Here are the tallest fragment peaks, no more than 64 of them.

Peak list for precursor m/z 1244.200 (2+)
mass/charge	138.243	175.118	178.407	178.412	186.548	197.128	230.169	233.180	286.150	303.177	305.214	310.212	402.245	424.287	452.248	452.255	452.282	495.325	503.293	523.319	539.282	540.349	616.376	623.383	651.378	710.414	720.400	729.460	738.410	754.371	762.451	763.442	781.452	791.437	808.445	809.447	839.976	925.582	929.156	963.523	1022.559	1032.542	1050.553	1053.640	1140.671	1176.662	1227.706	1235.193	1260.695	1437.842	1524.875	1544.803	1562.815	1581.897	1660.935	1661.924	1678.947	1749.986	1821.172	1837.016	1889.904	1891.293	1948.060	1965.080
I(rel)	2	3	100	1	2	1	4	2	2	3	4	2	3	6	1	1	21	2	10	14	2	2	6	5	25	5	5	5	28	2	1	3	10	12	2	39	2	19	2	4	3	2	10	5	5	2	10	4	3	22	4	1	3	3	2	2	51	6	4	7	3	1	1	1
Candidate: (tmtpro)-FAQSAPGSPLSSQPVLITVQR 99%
Modifications: a TMTpro tag on the N-terminus
Chemical formula: C105[13C]7H184N28[15N]2O33
Calculated monoisotopic mass: 2486.3818 Da
Matched intensity: 72%
Bonds covered: 18 of 20
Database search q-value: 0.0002
Organism: Homo sapiens
Measured neutral mass: 2486.385 Da
Fragment annotation: y1 175.118; PV internal 197.128; y2-NH3 286.150; y2 303.177; cleaved tag 305.214; PVL internal 310.212; y3 402.245; a1 424.287; PGSPL internal 452.248; b1 452.282; a2 495.325; y4 503.293; b2 523.319; PGSPLS internal 539.282; y5 616.376; a3 623.383; b3 651.378; y13-H2O++ 710.414; b4-H2O 720.400; y6 729.460; b4 738.410; a5 781.452; b5 809.447; y16++ 839.976; y8 925.582; b7 963.523; a8 1022.559; b8-H2O 1032.542; b8 1050.553; y9 1053.640; y10 1140.671; y11 1227.706; precursor-H2O++ 1235.193; b10 1260.695; y13 1437.842; y14 1524.875; b13-H2O 1544.803; b13 1562.815; y15 1581.897; y16-H2O 1660.935; y16-NH3 1661.924; y16 1678.947; y17 1749.986; y18 1837.016; y19-NH3 1948.060; y19 1965.080

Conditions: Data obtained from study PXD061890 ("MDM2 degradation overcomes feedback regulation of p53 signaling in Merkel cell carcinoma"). Species of origin: Homo sapiens. Protein cleavage by trypsin. Fragmentation: HCD; instrument: Orbitrap Fusion Lumos.